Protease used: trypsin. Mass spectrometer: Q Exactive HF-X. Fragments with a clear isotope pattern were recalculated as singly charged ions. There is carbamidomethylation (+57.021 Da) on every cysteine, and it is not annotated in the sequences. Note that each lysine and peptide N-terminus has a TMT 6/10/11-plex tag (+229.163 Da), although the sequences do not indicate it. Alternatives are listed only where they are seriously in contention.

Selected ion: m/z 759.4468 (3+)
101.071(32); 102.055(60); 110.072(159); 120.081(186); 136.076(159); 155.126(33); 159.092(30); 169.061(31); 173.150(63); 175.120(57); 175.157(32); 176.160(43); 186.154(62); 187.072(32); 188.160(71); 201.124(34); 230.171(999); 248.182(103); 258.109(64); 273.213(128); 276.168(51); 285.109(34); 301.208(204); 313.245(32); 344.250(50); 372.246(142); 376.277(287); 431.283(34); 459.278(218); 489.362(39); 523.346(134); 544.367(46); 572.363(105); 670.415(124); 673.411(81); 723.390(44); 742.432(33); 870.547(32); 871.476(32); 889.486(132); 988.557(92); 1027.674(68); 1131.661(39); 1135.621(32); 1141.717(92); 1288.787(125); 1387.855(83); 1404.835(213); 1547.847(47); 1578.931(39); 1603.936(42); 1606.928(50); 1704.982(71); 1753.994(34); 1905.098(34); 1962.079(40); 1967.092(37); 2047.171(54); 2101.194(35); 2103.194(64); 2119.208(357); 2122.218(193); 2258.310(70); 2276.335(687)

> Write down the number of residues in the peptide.
14 residues in total.

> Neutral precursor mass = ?
2275.319 Da, from (m/z − 1.00728) × 3.

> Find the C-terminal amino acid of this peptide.
Lysine, written K.

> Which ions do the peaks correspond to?
376.277 → y1
523.346 → y2
670.415 → y3
1027.674 → y4
1141.717 → y5
1288.787 → y6
1387.855 → y7
1603.936 → y9
1704.982 → y10
1905.098 → y12
301.208 → b1
372.246 → b2
459.278 → b3
572.363 → b4
673.411 → b5
889.486 → b7
988.557 → b8
1135.621 → b9
1606.928 → b11
1753.994 → b12
742.432 → b6-H2O
871.476 → b7-H2O
273.213 → a1
344.250 → a2
431.283 → a3
544.367 → a4
1578.931 → a11
2276.335 → precursor
102.055 → immonium E
120.081 → immonium F
230.171 → cleaved tag

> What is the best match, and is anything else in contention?
* AASITSEVFNKFFK 99%

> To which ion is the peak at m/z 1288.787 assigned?
At m/z 1288.787 the ion is y6, which denotes the last 6 residues (FNKFFK), charge 1+.

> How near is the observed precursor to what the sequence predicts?
The calculated m/z comes out at 759.4468, for an error of 0.0 ppm.